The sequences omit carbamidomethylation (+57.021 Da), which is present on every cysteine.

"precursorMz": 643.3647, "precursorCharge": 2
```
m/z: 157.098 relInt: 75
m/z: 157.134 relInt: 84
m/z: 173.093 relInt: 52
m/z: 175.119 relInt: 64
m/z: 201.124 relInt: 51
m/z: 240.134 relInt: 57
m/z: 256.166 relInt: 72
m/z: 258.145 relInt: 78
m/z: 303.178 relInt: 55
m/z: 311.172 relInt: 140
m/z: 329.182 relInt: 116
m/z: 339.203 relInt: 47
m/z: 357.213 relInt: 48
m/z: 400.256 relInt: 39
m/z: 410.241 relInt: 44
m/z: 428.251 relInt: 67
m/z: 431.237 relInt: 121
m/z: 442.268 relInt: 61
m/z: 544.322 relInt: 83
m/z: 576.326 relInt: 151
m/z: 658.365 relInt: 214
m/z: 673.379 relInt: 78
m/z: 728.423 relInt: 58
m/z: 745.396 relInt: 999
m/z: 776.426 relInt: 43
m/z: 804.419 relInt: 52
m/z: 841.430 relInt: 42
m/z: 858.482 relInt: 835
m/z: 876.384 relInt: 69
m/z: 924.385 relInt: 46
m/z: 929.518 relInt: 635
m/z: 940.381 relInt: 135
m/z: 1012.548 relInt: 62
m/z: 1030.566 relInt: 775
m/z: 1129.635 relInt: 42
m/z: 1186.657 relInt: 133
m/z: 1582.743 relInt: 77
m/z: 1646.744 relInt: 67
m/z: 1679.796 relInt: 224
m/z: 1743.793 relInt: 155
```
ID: VGVTALSNIQQR - 0.99
Modifications: none | Elemental formula: C54H96N18O18 | Monoisotopic mass: 1284.7150 Da | Precursor error: -0.1 ppm | Matched intensity: 76% | Bonds covered: 11 of 11 | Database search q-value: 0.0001 | Neutral mass: 1284.715 Da | Stretches of unproven order: none
Fragment annotation: 157.098: b2 | 173.093: internal TA | 175.119: y1 | 201.124: internal VT | 240.134: internal GVT-H2O | 256.166: b3 | 258.145: internal GVT | 303.178: y2 | 329.182: internal GVTA | 339.203: b4-H2O | 357.213: b4 | 400.256: a5 | 410.241: b5-H2O | 428.251: b5 | 431.237: y3 | 544.322: y4 | 658.365: y5 | 745.396: y6 | 858.482: y7 | 929.518: y8 | 1012.548: y9-H2O | 1030.566: y9 | 1129.635: y10 | 1186.657: y11

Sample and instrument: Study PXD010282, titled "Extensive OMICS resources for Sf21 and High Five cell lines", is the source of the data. Species listed for the study: Spodoptera frugiperda and Trichoplusia ni. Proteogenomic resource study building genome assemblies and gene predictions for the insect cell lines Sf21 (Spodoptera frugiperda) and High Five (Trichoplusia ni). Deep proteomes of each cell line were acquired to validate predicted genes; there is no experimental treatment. Recorded for this sample: strain: High Five; material: cells; extract: tryptic peptides, high pH reversed-phase prefractionated; method: MaxQuant Andromeda peak list, HCD FTMS. Cleaved with trypsin. Charge deconvolution was applied to those fragments whose charge was readable.